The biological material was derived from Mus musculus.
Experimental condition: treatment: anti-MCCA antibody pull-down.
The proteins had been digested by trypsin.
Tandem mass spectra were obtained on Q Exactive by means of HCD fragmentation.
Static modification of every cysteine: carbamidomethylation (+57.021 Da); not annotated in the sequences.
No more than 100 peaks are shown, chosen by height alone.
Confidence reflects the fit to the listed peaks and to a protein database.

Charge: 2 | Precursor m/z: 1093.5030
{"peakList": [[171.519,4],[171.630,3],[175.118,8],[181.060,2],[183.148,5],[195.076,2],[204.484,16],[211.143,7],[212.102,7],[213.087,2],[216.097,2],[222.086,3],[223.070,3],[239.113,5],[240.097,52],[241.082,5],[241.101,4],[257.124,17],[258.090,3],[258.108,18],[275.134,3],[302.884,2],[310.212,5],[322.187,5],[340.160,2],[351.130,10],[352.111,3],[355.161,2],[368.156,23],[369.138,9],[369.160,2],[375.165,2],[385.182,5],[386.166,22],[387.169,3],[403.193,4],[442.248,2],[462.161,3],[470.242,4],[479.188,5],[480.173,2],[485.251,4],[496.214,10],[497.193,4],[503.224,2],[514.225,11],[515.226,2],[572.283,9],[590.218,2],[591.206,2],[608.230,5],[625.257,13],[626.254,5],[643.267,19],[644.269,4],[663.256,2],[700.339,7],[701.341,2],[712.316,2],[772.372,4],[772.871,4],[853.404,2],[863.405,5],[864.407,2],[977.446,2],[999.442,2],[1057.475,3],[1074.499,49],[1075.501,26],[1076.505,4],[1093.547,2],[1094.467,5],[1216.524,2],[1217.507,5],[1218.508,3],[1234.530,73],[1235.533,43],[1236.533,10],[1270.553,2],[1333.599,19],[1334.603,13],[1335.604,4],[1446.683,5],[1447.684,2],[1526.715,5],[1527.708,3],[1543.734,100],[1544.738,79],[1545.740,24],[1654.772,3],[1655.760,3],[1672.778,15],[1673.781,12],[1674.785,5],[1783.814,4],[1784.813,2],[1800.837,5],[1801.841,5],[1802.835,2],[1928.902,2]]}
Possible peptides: {"[Acetyl]-SQQQEPLVCPNYQSYFR": "good"}
Calculated monoisotopic mass: 2184.9899 Da | Mass error: +0.7 ppm | Bond coverage: 15 of 16 | Neutral mass: 2184.991 Da
Assignments: 175.118 y1+, 322.187 y2+, 485.251 y3+, 572.283 y4+, 700.339 y5+, 863.405 y6+, 977.446 y7+, 1074.499 y8+, 1234.530 y9+, 1333.599 y10+, 1446.683 y11+, 1543.734 y12+, 772.372 y12++, 1672.778 y13+, 1800.837 y14+, 1928.902 y15+, 258.108 b2+, 386.166 b3+, 514.225 b4+, 643.267 b5+, 853.404 b7+, 1057.475 y8-NH3+, 1216.524 y9-H2O+, 1217.507 y9-NH3+, 1526.715 y12-NH3+, 1654.772 y13-H2O+, 1783.814 y14-NH3+, 240.097 b2-H2O+, 241.082 b2-NH3+, 368.156 b3-H2O+, 369.138 b3-NH3+, 496.214 b4-H2O+, 497.193 b4-NH3+, 625.257 b5-H2O+, 183.148 internal-PL-CO, 211.143 internal-PL, 212.102 internal-PN, 216.097 internal-QS, 257.124 internal-QQ, 258.090 internal-CP, 310.212 internal-PLV, 355.161 internal-QEP, 375.165 internal-PNY, 385.182 internal-QQQ, 470.242 internal-PLVC, 503.224 internal-PNYQ, 241.101 b2-H2O+ isotope, 369.160 b3-H2O+ isotope, 387.169 b3+ isotope, 515.226 b4+ isotope, 644.269 b5+ isotope, 701.341 y5+ isotope, 772.871 y12++ isotope, 864.407 y6+ isotope, 1075.501 y8+ isotope, 1076.505 y8+ 2nd isotope, 1218.508 y9-NH3+ isotope, 1235.533 y9+ isotope, 1236.533 y9+ 2nd isotope, 1334.603 y10+ isotope, 1335.604 y10+ 2nd isotope, 1447.684 y11+ isotope, 1527.708 y12-NH3+ isotope, 1544.738 y12+ isotope, 1545.740 y12+ 2nd isotope, 1673.781 y13+ isotope, 1674.785 y13+ 2nd isotope, 1784.813 y14-NH3+ isotope, 1801.841 y14+ isotope, 1802.835 y14+ 2nd isotope